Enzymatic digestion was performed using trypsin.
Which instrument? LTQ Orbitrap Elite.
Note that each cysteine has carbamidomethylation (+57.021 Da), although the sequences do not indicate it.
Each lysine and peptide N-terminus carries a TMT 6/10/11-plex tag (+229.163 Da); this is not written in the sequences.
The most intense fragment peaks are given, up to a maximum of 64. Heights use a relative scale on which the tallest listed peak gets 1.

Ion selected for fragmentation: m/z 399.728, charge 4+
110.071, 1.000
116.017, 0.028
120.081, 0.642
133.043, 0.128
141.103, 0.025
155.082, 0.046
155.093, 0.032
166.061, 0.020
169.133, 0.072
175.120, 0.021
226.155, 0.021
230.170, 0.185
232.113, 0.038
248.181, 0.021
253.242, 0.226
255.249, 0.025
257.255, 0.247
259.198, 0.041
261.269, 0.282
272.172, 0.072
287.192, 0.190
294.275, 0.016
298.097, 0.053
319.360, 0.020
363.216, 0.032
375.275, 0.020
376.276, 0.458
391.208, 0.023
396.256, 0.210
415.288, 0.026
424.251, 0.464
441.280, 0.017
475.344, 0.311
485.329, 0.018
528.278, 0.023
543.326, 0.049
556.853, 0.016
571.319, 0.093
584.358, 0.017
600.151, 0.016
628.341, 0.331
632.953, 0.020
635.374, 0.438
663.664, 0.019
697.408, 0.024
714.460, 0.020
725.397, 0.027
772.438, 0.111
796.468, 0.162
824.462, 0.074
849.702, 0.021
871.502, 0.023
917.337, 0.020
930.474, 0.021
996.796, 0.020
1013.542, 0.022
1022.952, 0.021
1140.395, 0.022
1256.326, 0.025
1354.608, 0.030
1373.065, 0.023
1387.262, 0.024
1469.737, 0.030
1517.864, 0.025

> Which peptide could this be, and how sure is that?
GHFGPVHCVK
Confidence: confident
Other candidates: none in contention

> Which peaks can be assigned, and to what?
110.071 (imm H), 120.081 (imm F), 133.043 (imm C(cam)), 155.082 (int. GP), 230.170 (tag ion), 259.198 (a1+), 287.192 (b1+), 298.097 (int. HC), 376.276 (y1+), 391.208 (int. GPVH), 396.256 (a2+), 424.251 (b2+), 475.344 (y2+), 543.326 (a3+), 571.319 (b3+), 628.341 (b4+), 635.374 (y3+), 725.397 (b5+), 772.438 (y4+), 796.468 (a6+), 824.462 (b6+), 871.502 (y5+)

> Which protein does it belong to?
Serine-threonine kinase receptor-associated protein (MGAL_10B036126, A0A8B6CJ13), residues 283 to 292.

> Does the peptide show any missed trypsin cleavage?
None present.

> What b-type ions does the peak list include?
b1, b2, b3, b4, b5 and b6.